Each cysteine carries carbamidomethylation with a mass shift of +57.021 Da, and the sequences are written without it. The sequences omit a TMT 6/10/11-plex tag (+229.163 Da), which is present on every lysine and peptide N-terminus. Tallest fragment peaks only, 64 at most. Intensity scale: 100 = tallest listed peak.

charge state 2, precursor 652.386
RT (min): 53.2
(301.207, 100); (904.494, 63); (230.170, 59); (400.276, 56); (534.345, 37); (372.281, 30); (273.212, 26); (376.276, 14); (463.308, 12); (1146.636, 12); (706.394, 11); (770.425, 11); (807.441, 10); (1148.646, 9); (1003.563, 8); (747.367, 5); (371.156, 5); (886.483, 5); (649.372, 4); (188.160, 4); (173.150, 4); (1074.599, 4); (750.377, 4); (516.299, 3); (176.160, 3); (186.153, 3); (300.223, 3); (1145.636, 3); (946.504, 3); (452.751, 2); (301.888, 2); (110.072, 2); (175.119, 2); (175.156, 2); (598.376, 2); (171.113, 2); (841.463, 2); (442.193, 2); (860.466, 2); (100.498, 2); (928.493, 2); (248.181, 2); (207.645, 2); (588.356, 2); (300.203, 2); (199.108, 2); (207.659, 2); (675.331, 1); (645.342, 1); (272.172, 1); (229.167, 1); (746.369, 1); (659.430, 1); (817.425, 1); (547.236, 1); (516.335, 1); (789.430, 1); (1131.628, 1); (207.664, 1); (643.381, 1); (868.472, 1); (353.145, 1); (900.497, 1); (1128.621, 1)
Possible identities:
1. AVPTGDASK (confidence 0.99)
Modified residues: only the fixed ones
Formula: C51[13C]8H100N12[15N]2O18
Theoretical neutral mass: 1302.7549 Da
Share of listed intensity explained: 83%
Taxon: Mus musculus
Measured neutral mass: 1302.757 Da
Order not fixed by the main ion series: none
Labelled peaks:
int. PT-CO	171.113
int. PT	199.108
tag ion	230.170
a1	273.212
b1	301.207
int. PTGD	371.156
a2	372.281
y1	376.276
b2	400.276
int. PTGDA	442.193
y7^2	452.751
y2	463.308
y3-H2O	516.335
y3	534.345
b4	598.376
parent-H2O^2	643.381
y4	649.372
y5	706.394
b6	770.425
y6-H2O	789.430
y6	807.441
b7	841.463
y7-H2O	886.483
a8	900.497
y7	904.494
b8	928.493
y8	1003.563

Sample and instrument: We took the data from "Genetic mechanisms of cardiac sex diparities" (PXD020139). This one is from Mus musculus. The sample: material: heart; mixed conditions: sexes and strains or genotypes in one TMT set; fraction: 3. The enzyme used for digestion was trypsin. The fragmentation method was HCD, and the measurements were made on Q Exactive HF.